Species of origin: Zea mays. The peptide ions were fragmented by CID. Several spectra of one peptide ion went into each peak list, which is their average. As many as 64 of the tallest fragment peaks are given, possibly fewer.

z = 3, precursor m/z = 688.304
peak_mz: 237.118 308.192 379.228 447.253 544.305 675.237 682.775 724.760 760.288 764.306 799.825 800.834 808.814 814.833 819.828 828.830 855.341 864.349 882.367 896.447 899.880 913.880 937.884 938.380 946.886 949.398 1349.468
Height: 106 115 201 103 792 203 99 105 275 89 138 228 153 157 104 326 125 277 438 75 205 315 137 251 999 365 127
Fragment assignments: 237.12 [y2 +AF]; 447.25 [y4 +PI]; 544.31 [y5 +P]; 896.45 [y8 +SHQ]; 800.83 [y13++]; 882.37 [y14++ +Y]; 946.89 [y15++ +E]; 760.29 [b12++]; 808.81 [b13++ +P]; 913.88 [b15++ +PI]; 949.40 [b16++ +A]; 937.88 [y15-H2O++]; 938.38 [y15-NH3++]; 308.19 [int. PPI]; 379.23 [int. PPIA]
Sequences that fit:
* AVEYDEYC(cam)HSHQPPIAF (prob. 99%)
Theoretical neutral mass: 2061.8891 Da | Bonds covered: 8 of 16 | Order not fixed by the main ion series: A1-V2, D5-H9, S10-Q12, P14-I15